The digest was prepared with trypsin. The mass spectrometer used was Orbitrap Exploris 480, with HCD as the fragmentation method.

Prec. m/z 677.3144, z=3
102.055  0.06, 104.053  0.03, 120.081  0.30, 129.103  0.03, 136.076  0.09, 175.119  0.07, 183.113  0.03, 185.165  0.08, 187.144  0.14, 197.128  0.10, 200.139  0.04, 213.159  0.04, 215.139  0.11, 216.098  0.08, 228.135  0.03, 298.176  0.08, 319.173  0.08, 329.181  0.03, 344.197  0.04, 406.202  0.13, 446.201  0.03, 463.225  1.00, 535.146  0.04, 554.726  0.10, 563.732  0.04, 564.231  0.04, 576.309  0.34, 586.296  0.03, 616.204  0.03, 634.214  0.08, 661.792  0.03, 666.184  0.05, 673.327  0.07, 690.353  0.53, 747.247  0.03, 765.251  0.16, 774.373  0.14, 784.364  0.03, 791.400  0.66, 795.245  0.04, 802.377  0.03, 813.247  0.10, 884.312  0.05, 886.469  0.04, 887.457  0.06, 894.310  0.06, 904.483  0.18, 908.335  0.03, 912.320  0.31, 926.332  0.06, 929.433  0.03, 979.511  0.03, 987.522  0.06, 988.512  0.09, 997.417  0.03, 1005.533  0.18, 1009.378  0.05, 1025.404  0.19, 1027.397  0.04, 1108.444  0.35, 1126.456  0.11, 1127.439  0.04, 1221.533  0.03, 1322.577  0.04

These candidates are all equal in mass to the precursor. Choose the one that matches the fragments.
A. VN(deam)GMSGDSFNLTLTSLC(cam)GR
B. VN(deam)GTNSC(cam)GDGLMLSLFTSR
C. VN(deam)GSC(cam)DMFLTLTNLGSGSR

VN(deam)GSC(cam)DMFLTLTNLGSGSR, candidate C. The counts of b and y ions that match are 1 for A, 1 for B and 14 for C.

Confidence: 95%
Marked peaks:
463.225 → y5
791.400 → y8
690.353 → y7
1108.444 → b10-H2O
576.309 → y6
912.320 → b8
120.081 → F immonium
1025.404 → b9
904.483 → y9
1005.533 → y10
765.251 → b7
187.144 → int LT-CO
774.373 → y8-NH3
406.202 → y4
215.139 → int LT
1126.456 → b10
197.128 → int LT-H2O
988.512 → y10-NH3
634.214 → b6
216.098 → int TN
319.173 → y3
673.327 → y7-NH3
175.119 → y1
887.457 → y9-NH3
987.522 → y10-H2O
894.310 → b8-H2O
200.139 → int NL-CO
886.469 → y9-H2O
1322.577 → b12-H2O
446.201 → y5-NH3
329.181 → int LTN
228.135 → int NL
747.247 → b7-H2O
616.204 → b6-H2O
1221.533 → b11-H2O
997.417 → a9
104.053 → M immonium